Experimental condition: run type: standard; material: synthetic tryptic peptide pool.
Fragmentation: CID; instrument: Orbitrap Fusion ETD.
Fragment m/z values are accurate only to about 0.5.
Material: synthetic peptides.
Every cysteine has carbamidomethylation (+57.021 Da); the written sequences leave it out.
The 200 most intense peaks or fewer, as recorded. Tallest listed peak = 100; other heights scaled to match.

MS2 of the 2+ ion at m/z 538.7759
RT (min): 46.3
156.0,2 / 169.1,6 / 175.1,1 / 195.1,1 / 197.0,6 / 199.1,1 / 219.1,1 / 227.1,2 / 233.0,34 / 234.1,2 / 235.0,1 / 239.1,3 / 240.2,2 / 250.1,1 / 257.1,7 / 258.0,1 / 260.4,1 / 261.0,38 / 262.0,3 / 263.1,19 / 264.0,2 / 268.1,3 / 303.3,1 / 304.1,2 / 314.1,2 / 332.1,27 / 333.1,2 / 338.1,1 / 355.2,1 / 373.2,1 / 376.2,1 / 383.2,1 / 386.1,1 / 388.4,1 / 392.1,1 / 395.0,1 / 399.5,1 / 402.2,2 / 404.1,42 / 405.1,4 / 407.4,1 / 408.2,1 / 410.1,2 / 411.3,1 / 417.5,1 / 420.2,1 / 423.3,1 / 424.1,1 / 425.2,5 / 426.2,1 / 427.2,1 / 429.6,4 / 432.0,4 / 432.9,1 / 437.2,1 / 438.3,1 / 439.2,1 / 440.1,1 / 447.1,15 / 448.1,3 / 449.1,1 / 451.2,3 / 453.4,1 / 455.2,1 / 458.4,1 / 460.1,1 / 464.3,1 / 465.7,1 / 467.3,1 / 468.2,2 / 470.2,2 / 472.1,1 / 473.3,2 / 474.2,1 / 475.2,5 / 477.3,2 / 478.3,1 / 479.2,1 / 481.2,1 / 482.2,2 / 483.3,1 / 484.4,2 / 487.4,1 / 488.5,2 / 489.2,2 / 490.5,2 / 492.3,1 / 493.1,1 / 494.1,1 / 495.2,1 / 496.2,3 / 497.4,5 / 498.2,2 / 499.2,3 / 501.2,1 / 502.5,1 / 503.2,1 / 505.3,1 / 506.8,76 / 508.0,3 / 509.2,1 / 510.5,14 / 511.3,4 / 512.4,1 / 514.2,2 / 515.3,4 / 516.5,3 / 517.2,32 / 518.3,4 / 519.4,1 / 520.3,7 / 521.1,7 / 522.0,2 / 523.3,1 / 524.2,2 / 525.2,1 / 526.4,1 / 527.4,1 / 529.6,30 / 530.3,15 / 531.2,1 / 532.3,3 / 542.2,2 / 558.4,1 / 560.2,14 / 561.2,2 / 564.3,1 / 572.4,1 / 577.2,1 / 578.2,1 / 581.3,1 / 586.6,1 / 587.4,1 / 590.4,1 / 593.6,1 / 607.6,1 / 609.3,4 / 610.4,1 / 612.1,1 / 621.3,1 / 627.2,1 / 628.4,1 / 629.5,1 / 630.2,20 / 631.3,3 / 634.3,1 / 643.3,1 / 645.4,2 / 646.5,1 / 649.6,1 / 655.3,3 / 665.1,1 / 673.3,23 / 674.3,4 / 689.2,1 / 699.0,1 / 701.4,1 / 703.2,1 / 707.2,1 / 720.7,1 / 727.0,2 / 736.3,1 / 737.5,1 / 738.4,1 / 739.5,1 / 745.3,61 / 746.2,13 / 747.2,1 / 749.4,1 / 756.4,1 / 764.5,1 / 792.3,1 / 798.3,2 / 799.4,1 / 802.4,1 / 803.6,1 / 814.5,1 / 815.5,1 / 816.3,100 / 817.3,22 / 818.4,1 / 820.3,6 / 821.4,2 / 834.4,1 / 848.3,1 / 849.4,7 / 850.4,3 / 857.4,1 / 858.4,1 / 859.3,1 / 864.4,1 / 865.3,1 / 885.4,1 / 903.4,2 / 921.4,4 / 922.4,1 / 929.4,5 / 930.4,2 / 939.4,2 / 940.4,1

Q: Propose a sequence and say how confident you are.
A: M[+15.9949]LADLLFTH
P(correct): 0.99
Other possibilities: none close

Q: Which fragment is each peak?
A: y7 (816.3), y6 (745.3), y3 (404.1), b2 (261.0), a2 (233.0), y4 (517.2), prec-H2O 2+ (529.6), b3 (332.1), b6 (673.3), y7 iso1 (817.3), y5 (630.2), b4 (447.1), b5 (560.2), y6 iso1 (746.2), y2 (257.1), b7 (820.3), y8 (929.4), y3 iso1 (405.1), y4 iso1 (518.3), b6 iso1 (674.3), b8 (921.4), y5 iso1 (631.3), b4 iso1 (448.1), b6-H2O (655.3), y4-H2O (499.2), y2-H2O (239.1), y1 (156.0), b3-H2O (314.1), y7-H2O (798.3), a3 (304.1), b7 iso1 (821.4), b5 iso1 (561.2), y8 iso1 (930.4), b8 iso1 (922.4), y7-H2O iso1 (799.4)